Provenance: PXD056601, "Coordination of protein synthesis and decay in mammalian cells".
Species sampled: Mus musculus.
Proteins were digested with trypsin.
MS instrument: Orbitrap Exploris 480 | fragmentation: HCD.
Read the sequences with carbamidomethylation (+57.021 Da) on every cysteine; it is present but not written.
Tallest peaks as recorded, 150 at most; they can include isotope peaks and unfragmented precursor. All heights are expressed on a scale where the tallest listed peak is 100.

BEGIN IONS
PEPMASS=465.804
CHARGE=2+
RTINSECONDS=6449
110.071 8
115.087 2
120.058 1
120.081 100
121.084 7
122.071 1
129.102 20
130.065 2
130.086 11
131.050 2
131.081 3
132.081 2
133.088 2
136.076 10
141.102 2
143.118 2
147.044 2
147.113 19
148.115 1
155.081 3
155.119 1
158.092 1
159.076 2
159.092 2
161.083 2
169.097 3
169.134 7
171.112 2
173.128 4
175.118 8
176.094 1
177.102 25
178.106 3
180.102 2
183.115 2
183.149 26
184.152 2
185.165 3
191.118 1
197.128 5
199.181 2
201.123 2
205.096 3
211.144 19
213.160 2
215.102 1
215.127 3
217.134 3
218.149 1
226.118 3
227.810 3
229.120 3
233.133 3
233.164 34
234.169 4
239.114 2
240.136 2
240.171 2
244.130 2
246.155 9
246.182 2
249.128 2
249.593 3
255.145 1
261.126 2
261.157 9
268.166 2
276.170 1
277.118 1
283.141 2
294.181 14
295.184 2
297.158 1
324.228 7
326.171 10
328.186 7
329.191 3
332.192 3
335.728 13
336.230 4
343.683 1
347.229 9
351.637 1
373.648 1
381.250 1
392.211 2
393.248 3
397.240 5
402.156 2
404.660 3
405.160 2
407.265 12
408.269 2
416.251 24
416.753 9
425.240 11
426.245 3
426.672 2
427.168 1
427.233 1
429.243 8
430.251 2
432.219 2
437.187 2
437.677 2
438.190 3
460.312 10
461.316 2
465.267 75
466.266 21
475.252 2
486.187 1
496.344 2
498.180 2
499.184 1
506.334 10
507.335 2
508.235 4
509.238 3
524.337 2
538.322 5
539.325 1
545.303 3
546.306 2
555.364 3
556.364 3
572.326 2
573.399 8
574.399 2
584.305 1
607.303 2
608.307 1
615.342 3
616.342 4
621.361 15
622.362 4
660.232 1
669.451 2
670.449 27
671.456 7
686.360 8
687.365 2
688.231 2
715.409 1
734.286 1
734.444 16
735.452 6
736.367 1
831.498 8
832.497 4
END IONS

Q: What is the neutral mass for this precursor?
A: Result 929.593 Da; calc: (m/z − 1.00728) × 2.

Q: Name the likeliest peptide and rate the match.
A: FIPLITVK, near certain, 99%

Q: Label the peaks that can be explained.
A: Imm-F = 120.081, Imm-F+i = 121.084, y1-H2O = 129.102, y1-NH3 = 130.086, y1 = 147.113, y1+i = 148.115, a2 = 233.164, a2+i = 234.169, y2 = 246.182, b2 = 261.157, internal-IPL = 324.228, y6(2+) = 335.728, y6(2+)+i = 336.230, y3 = 347.229, y4 = 460.312, y4+i = 461.316, y5 = 573.399, y5+i = 574.399, y6 = 670.449, y6+i = 671.456
Further peaks fit a co-eluting peptide: VPLDVIFK, 2+, precursor 465.79. Ions: b2 = 197.128, y2 = 294.181, y3 = 407.265, b4 = 425.240, y4 = 506.334, y5 = 621.361, y6 = 734.444, y7 = 831.498